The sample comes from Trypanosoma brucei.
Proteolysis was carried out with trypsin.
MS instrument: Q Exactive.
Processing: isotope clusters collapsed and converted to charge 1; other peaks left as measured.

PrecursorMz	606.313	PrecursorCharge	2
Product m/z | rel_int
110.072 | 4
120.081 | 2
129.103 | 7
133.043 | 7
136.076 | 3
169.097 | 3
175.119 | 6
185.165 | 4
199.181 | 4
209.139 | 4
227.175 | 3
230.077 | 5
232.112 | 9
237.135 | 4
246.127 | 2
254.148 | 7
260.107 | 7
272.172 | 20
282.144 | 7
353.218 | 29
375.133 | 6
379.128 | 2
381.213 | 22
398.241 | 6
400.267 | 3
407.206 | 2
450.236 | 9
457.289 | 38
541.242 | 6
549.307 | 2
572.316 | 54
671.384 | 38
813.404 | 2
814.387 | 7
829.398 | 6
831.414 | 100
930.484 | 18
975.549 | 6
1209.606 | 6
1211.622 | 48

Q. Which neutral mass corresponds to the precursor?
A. Taking the proton mass 1.00728 off the m/z and then multiplying by 2 gives 1210.611 Da.

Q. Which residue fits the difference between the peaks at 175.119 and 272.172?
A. Gap of 97.053 observed, consistent with residue mass 97.053 for proline (P).

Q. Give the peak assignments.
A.
175.119: y1
272.172: y2
400.267: y3
457.289: y4
572.316: y5
671.384: y6
831.414: y7
930.484: y8
282.144: b3
381.213: b4
541.242: b5
813.404: y7-H2O
814.387: y7-NH3
407.206: y7-H2O(2+)
254.148: a3
353.218: a4
1211.622: parent
232.112: internal VC[Carbamidomethyl]-CO
260.107: internal VC[Carbamidomethyl]
375.133: internal C[Carbamidomethyl]VD
133.043: imm(C(cam))

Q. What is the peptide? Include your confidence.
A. {"[Gln->pyro-Glu]-QGLVC[Carbamidomethyl]VDGKPR": "very strong, 99%"}

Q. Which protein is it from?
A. 40S ribosomal protein S4 (Tb11.02.1085, Q386F2), residues 64 to 74.

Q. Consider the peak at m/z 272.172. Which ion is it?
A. The ion y2 gives the peak at m/z 272.172; it corresponds to the last 2 residues (PR), charge 1+.

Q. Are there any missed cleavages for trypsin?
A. Count: 0.